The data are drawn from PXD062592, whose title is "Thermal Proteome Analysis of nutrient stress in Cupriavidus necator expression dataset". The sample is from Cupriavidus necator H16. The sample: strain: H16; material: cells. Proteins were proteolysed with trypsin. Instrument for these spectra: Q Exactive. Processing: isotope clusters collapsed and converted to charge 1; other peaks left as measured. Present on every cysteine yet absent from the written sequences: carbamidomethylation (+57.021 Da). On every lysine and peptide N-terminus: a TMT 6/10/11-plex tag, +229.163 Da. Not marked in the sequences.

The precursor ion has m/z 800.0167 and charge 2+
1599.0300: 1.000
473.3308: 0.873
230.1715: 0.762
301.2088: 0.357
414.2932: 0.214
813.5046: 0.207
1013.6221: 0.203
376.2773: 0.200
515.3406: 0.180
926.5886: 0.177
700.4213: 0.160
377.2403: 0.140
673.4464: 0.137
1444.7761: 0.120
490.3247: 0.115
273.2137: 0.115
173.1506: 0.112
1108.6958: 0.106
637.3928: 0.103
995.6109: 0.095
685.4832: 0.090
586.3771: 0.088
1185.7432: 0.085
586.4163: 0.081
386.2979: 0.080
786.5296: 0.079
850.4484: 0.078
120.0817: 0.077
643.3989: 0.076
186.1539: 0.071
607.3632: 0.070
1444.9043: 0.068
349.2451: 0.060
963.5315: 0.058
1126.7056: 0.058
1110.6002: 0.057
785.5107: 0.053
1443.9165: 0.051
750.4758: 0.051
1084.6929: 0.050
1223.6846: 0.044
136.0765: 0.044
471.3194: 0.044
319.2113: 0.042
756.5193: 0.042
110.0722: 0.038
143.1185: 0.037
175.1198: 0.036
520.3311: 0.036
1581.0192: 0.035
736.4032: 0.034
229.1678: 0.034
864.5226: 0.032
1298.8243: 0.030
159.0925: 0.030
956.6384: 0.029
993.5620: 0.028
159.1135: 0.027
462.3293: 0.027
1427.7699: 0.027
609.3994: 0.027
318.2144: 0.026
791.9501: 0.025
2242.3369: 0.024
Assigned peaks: {"y1 +K": 376.2773, "y2 +P": 473.3308, "y3 +L": 586.4163, "y4 +S": 673.4464, "y5 +L": 786.5296, "y7 +GL": 956.6384, "y9 +AG": 1084.6929, "y10 +T": 1185.7432, "y11 +I": 1298.8243, "b1 +A": 301.2088, "b2 +I": 414.2932, "b3 +T": 515.3406, "b4 +A": 586.3771, "b5 +G": 643.3989, "b6 +G": 700.4213, "b7 +L": 813.5046, "b8 +L": 926.5886, "b9 +S": 1013.6221, "b10 +L": 1126.7056, "b9-H2O": 995.6109, "b10-H2O": 1108.6958, "a1": 273.2137, "a2": 386.2979, "a7": 785.5107, "parent": 1599.0300, "cleaved tag": 230.1715}
Interpretation: AITAGGLLSLPK (99%)
PTMs: only the fixed ones
Chemical formula: C68[13C]8H133N15[15N]2O19
Error: +1.0 ppm
Matched intensity: 73%
Bond coverage: 11 of 11
Protein match: Electron transfer flavoprotein-ubiquinone oxidoreductase (fixC, Q0KC07)
Species: Cupriavidus necator
Measured neutral mass: 1598.019 Da